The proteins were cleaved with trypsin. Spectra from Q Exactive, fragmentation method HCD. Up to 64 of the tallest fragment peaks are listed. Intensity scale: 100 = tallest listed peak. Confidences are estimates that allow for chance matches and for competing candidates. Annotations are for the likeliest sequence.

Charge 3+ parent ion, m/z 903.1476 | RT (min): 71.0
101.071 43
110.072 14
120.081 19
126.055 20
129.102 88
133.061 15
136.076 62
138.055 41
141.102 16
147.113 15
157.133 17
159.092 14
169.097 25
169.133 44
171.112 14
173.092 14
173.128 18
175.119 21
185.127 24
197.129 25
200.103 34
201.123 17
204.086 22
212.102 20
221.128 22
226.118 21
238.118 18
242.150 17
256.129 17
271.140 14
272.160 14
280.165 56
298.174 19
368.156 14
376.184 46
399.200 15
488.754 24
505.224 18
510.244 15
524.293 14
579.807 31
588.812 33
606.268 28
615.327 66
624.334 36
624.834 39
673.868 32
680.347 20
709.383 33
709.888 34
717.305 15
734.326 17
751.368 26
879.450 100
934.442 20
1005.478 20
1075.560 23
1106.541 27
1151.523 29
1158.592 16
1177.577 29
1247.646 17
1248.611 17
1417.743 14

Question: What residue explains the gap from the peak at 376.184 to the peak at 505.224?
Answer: A residue mass of 129.043, that of glutamate (E), matches the observed gap of 129.040.

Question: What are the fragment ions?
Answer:
101.071: imm(Q)
110.072: imm(H)
133.061: y1
157.133: int IA-CO
169.133: int PV-CO
171.112: int GI
173.092: int TA
173.128: int VT-CO
185.127: int IA
197.129: int PV
200.103: int AQ
201.123: int VT
226.118: int QP
242.150: int QL
272.160: int VTA
280.165: int PVT-H2O
298.174: int PVT
376.184: y3
488.754: b9 2+
505.224: y4
510.244: b4
579.807: b11-H2O 2+
588.812: b11 2+
606.268: y5
615.327: b12-H2O 2+
624.334: b12 2+
624.834: b12 2+ isotope
673.868: b13 2+
680.347: b6
709.383: b14 2+
709.888: b14 2+ isotope
717.305: y6-NH3
734.326: y6
879.450: b8
934.442: y8
1005.478: y9
1075.560: b10
1106.541: y10
1158.592: b11-H2O
1177.577: y11
1247.646: b12
1417.743: b14

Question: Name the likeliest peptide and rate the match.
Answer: MQLHGIAQPVTAVALATASLQTEKDN, probability 90%

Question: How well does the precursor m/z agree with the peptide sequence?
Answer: The error is +7.3 ppm relative to the theoretical m/z of 903.1410.